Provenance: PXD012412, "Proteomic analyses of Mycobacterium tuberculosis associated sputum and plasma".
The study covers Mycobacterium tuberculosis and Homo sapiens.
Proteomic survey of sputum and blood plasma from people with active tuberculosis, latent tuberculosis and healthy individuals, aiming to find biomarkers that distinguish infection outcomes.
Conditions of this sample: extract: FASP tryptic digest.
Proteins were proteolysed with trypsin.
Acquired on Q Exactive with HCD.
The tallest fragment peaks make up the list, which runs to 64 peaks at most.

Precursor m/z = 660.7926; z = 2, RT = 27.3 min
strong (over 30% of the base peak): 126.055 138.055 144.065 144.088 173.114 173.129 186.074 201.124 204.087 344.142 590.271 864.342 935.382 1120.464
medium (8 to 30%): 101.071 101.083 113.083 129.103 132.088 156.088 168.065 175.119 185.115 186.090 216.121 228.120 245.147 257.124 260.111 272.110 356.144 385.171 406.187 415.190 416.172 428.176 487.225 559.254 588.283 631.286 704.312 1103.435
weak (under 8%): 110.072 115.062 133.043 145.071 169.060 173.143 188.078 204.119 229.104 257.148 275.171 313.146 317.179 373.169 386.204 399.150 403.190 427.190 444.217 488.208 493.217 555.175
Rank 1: TVGQAC(+57.02)NPSAC(+57.02)R
Chance of being right: 0.99
Alternative assignments: none in contention
Mods: carbamidomethylation on C6 and carbamidomethylation on C11; Calculated monoisotopic mass: 1319.5711 Da; Precursor mass error: -0.3 ppm; Intensity explained: 36%; Bonds covered: 8 of 11; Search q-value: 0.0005; Measured neutral mass: 1319.571 Da; Order not shown by the fragments: T1-V2, G3-Q4, A10-C11
Fragment assignments: y1 at 175.119, y3 at 406.187, y4 at 493.217, y5 at 590.271, y6 at 704.312, y7 at 864.342, y8 at 935.382, y10 at 1120.464, b2 at 201.124, b4 at 386.204, y10-NH3 at 1103.435, a2 at 173.129, int. GQA at 257.124, Imm-Q at 101.071, Imm-C(cam) at 133.043